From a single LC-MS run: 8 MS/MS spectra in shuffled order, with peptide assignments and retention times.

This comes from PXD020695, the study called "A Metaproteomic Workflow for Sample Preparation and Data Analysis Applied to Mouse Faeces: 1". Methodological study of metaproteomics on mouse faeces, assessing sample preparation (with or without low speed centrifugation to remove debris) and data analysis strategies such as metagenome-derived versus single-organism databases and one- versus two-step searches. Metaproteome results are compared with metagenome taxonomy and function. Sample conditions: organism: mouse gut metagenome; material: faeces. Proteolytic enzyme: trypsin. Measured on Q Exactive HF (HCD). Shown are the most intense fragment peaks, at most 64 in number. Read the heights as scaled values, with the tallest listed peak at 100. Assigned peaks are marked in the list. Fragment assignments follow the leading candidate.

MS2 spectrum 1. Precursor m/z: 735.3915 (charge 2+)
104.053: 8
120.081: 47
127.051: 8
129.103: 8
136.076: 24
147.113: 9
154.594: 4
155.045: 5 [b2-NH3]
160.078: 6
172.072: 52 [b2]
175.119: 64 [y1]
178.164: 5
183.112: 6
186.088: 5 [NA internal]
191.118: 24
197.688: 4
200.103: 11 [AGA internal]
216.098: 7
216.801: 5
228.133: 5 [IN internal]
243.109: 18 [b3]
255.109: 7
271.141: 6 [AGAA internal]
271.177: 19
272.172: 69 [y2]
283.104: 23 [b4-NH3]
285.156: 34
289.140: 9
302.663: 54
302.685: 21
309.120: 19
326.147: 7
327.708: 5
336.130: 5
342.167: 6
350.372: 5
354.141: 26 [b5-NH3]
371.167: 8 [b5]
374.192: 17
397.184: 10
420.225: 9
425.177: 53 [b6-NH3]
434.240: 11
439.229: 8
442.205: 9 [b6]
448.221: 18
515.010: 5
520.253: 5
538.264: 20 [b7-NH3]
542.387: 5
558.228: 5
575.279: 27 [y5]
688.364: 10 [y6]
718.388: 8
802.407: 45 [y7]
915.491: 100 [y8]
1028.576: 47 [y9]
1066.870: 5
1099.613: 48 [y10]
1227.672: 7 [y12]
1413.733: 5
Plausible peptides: {"GNAGAAIINLSSEPR": "high"}
Elution time: 54.2 minutes

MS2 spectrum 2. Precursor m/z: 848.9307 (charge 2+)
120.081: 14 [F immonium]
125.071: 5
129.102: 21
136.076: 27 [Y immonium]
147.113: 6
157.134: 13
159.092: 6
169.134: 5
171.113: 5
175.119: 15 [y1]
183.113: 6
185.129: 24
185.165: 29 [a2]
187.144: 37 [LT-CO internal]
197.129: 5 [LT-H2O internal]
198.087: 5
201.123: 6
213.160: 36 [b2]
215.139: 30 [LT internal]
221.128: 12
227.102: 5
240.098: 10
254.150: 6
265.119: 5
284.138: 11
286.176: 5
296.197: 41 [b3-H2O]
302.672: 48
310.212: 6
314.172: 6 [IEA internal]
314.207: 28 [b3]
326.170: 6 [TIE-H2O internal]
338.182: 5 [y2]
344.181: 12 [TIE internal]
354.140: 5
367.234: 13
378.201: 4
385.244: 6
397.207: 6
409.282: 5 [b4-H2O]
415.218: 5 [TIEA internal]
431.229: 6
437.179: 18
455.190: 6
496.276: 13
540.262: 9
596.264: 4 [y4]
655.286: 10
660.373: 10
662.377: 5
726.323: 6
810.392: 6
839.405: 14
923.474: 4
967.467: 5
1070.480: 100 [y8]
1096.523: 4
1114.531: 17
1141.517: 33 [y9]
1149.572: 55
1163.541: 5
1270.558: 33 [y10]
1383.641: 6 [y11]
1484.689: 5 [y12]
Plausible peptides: {"VLTIEAPFTEEEYR": "high"}
Elution time: 85.0 minutes

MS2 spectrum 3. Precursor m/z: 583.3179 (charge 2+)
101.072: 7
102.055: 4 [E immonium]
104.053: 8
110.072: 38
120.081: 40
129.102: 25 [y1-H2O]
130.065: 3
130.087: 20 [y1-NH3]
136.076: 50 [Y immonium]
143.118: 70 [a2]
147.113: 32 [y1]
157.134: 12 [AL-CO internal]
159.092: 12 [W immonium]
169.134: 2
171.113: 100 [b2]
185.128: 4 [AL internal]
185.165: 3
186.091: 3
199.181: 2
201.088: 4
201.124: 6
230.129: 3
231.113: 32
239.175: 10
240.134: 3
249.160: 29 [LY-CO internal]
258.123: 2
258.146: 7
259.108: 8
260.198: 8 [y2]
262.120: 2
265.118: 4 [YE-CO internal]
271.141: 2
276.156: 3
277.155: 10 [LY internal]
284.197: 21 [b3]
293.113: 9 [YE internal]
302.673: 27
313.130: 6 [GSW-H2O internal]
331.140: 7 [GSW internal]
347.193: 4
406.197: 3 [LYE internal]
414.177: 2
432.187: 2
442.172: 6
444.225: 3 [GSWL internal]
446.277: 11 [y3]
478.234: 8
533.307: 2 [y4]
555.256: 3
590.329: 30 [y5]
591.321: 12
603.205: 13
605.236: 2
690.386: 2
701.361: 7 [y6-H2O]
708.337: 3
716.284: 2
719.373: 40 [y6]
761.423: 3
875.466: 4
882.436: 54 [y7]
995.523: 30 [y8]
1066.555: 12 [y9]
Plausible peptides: {"VALYEGSWLK": "high"}
Elution time: 72.6 minutes

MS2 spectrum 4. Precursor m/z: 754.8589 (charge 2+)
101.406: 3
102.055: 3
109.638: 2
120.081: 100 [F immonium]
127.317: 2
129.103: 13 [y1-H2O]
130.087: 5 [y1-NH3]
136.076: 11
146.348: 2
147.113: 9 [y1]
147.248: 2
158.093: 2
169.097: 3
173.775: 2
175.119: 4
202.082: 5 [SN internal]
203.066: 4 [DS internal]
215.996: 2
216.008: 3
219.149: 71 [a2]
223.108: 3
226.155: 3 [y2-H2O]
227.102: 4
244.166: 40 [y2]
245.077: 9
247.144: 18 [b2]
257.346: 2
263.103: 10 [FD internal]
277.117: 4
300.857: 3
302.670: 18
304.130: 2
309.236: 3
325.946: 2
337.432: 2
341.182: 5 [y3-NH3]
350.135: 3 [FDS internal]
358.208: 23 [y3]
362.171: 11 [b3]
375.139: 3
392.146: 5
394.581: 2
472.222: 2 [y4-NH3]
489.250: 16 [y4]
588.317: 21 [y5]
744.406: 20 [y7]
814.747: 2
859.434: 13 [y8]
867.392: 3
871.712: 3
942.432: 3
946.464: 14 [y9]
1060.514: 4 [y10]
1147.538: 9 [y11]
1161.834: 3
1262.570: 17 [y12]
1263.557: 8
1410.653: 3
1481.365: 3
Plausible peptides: {"VFDSNSDGVVMNPK": "high"}
Elution time: 38.3 minutes

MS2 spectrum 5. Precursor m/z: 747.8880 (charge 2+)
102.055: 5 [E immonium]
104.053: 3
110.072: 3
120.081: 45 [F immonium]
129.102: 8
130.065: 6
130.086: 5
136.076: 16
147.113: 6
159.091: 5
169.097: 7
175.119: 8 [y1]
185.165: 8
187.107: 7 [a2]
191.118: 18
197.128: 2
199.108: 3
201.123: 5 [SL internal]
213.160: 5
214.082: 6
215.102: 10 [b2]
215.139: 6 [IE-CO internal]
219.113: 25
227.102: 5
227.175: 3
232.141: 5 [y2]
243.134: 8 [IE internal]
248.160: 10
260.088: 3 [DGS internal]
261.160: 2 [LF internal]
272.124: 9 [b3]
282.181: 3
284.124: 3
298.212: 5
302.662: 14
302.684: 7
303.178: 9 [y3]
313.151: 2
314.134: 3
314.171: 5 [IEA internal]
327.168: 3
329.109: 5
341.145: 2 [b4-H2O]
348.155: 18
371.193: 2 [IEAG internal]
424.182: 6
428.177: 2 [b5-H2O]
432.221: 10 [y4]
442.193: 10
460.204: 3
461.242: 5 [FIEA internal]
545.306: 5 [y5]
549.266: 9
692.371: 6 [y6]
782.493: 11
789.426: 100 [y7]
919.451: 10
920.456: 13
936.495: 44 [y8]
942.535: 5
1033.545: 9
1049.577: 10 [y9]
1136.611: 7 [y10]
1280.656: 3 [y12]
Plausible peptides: {"VDGSSLFPFIEAGR": "high"}
Elution time: 105.6 minutes

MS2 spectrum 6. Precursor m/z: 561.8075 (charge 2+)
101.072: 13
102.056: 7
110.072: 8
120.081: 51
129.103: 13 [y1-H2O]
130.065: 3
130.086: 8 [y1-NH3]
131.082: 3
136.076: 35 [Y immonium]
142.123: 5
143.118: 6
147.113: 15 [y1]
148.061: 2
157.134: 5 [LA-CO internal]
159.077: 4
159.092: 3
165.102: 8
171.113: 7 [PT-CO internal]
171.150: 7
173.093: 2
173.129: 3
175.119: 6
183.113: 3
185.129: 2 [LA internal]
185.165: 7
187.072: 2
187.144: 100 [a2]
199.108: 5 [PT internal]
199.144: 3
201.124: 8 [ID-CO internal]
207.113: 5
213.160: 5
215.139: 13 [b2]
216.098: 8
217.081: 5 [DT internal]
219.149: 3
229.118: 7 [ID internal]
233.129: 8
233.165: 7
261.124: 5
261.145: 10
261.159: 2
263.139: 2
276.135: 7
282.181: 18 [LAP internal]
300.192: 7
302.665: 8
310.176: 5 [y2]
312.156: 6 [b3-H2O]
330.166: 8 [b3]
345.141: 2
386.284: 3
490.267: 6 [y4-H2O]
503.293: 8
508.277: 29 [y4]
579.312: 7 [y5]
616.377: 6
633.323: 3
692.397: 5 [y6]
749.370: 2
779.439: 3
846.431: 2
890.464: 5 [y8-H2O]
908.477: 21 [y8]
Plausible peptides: {"TIDTLAPTYK": "high"}
Elution time: 35.9 minutes

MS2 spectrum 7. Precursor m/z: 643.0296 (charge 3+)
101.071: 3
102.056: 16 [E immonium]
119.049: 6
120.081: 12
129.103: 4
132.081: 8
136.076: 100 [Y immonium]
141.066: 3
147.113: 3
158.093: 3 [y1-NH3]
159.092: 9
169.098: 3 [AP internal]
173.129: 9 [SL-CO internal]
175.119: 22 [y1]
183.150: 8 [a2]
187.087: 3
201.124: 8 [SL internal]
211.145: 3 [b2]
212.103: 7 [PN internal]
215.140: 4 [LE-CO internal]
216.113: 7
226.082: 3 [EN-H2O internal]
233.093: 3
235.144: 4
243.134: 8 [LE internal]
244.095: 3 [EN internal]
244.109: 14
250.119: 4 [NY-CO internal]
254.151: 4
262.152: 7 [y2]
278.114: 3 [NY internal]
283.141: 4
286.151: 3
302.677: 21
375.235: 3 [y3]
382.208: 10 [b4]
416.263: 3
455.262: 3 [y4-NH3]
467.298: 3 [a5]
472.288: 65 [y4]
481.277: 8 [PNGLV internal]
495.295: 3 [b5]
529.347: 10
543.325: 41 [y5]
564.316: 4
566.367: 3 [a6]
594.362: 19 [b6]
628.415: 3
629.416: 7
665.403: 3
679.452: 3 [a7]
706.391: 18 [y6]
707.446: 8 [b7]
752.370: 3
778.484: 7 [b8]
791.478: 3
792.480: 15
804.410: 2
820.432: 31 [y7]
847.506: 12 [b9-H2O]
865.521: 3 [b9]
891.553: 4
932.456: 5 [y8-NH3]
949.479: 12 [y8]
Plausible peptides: {"LPNGLVIASLENYAPLSR": "high"}
Elution time: 116.9 minutes

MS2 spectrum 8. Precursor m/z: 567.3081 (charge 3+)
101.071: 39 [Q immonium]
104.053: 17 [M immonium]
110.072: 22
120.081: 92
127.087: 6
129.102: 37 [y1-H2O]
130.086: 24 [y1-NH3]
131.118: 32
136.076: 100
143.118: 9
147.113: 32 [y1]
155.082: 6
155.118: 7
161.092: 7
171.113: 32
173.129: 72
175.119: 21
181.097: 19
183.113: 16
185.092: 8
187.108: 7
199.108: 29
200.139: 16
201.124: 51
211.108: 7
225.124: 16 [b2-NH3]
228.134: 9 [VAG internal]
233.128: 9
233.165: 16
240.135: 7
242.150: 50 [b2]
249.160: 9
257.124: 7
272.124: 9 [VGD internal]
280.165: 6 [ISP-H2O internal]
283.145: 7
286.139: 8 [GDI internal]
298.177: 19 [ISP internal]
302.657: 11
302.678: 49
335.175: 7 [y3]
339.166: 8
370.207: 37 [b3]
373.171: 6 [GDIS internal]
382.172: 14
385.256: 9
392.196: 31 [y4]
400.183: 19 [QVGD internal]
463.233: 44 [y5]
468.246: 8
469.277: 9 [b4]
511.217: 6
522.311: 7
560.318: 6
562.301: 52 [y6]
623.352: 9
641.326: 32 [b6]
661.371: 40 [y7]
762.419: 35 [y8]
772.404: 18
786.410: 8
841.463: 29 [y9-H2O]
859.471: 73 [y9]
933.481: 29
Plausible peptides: {"IQQVGDISPTVVAGGMK": "high"}
Elution time: 64.1 minutes